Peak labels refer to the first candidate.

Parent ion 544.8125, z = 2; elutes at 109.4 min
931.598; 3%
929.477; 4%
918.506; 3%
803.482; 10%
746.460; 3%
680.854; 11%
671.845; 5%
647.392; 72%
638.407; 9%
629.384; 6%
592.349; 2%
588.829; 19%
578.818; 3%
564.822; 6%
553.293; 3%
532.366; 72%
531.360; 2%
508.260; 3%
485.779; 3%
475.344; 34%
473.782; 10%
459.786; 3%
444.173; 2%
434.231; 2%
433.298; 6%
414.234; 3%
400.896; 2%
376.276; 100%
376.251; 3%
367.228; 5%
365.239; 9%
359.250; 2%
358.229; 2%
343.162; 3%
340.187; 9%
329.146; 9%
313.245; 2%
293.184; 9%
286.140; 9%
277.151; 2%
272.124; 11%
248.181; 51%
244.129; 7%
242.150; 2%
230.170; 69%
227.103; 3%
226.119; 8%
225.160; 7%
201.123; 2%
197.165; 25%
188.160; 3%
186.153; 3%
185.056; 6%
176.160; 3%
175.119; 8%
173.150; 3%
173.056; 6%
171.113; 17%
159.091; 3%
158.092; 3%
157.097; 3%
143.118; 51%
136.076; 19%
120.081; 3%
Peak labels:
- y1 +K(+229.16), 376.276
- y2 +V, 475.344
- y3 +G, 532.366
- y4 +D, 647.392
- y5 +V, 746.460
- y6 +G, 803.482
- y7 +D, 918.506
- b2 +GI, 171.113
- b3 +D, 286.140
- b4 +G, 343.162
- y1-NH3, 359.250
- y4-H2O, 629.384
- a2, 143.118
- internal GV, 157.097
- internal DG, 173.056
- internal DGV, 272.124
- internal GVDG, 329.146
- intact tag, 230.170
Best hit: GIDGVDGVK(+229.16), very high
Elemental formula: C44[13C]4H82N11[15N]O16
Calculated monoisotopic mass: 1087.6076 Da
Error: +2.6 ppm
Bond coverage: 7 of 8
Protein: Collagen alpha-1(VI) chain (COL6A1, P12109)
Protein positions: 326-334
Organism: Homo sapiens
Precursor neutral mass: 1087.610 Da
Order taken from the database: G1-I2

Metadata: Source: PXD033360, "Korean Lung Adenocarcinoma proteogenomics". The specimen is from Homo sapiens. The sample: material: lung tissue; clinical group: never-smoker lung adenocarcinoma without EGFR or ALK alteration; extract: tryptic peptides, high-pH reversed-phase fraction, global proteome; fraction: 13. Proteins were subjected to digestion with trypsin. Mass spectrometer Q Exactive, fragmentation HCD.